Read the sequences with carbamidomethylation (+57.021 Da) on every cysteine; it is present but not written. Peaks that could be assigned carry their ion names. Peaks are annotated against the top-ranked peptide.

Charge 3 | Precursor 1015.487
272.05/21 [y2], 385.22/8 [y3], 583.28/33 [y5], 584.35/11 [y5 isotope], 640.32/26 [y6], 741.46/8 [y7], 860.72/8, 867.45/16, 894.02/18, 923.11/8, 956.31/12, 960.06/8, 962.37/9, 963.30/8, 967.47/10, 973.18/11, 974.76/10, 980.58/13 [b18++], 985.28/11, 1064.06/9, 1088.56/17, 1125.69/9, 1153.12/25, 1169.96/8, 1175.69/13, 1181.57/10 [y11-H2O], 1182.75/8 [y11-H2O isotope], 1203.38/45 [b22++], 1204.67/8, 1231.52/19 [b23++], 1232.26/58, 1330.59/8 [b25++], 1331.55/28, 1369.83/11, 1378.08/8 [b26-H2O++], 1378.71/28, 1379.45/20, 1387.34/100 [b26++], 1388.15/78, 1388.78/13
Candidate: EDANVFASAM(ox)MHALEVLNSQETGPTLPR - uncertain or EDANVFASAMM(ox)HALEVLNSQETGPTLPR - uncertain
Protein: Protein enabled homolog (ENAH, Q8N8S7) | Protein positions: 95-122 | Taxon: Homo sapiens

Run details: The specimen is from Homo sapiens. The study looks for nuclear binding partners of the oncogenic p73 isoform ΔNp73α in keratinocytes transformed by beta-HPV type 38 E6/E7 (38HK). Tandem affinity purification of nuclear extracts from 38HK stably expressing ΔNp73α-TAP was compared with cells expressing the TAP tag alone as a negative control. Conditions of this sample: strain: 38HK (HPV38 E6/E7-transformed keratinocytes); material: nuclear protein extract; extract: tandem affinity purification (IgG then calmodulin). Cleaved with trypsin. Measured on LTQ Orbitrap Elite (CID). The fragment scans are low resolution (about ±0.5 m/z).